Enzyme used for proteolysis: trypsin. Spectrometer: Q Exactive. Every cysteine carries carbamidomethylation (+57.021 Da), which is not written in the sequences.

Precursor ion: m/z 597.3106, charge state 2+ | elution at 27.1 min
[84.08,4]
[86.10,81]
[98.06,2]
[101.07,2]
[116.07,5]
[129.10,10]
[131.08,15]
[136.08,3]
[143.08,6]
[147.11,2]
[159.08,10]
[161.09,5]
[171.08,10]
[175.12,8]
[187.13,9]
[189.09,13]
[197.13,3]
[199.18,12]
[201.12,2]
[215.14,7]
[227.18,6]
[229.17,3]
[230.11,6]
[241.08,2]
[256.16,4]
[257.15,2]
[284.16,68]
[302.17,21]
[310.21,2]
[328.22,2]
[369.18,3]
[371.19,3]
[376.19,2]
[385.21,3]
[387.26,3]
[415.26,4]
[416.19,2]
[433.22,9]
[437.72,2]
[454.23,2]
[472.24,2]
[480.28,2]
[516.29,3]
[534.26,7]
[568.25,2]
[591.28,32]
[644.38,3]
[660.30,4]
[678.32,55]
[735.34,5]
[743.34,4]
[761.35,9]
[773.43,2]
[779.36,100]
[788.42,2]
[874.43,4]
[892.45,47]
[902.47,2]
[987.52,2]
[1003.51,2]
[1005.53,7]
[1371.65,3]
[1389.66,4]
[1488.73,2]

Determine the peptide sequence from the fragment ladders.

The 2+ precursor at m/z 597.3106 corresponds to a neutral mass of 1192.607 Da.

Here is the y series, read from the C-terminus and starting from water plus a proton (19.018):
y1 175.12: +156.10 = R
y? 376.19: +201.07 = a gap consistent with N + S
y? 433.22: +57.03 = G
y? 534.26: +101.04 = T
y? 591.28: +57.02 = G
y? 678.32: +87.04 = S
y? 779.36: +101.04 = T
y? 892.45: +113.09 = L/I
y? 1005.53: +113.08 = L/I
Gap from the last y ion to MH+: 188.08 = a gap consistent with S + T

In the b series, reading runs from the N-terminus and begins at a proton (1.007):
b2 189.09: +188.08 = a gap consistent with S + T
b3 302.17: +113.08 = L/I
b4 415.26: +113.09 = L/I

Together the steps give (188.08 Da)LLTSGTG(201.07 Da)R, with each open stretch written as its mass. I and L are not distinguished.

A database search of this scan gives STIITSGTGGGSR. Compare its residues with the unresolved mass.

188.08: ST, 188.080 by calculation
201.07: GGS, 201.075 by calculation
The peptide's calculated mass is 1192.605 Da.

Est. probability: 0.99
Annotated peaks: {"y1": 175.12, "y4": 376.19, "y5": 433.22, "y6": 534.26, "y7": 591.28, "y8": 678.32, "y9": 779.36, "y10": 892.45, "y11": 1005.53, "b2": 189.09, "b3": 302.17, "b4": 415.26, "y5-NH3": 416.19, "y8-H2O": 660.30, "y9-H2O": 761.35, "y10-H2O": 874.43, "y10-H2O 2+": 437.72, "y11-H2O": 987.52, "b2-H2O": 171.08, "b3-H2O": 284.16, "a2": 161.09, "a4": 387.26, "int. GT-CO": 131.08, "int. GT": 159.08, "int. TI-H2O": 197.13, "int. II-CO": 199.18, "int. TI": 215.14, "int. II": 227.18, "int. TII-H2O": 310.21, "int. TII": 328.22, "immonium L/I": 86.10}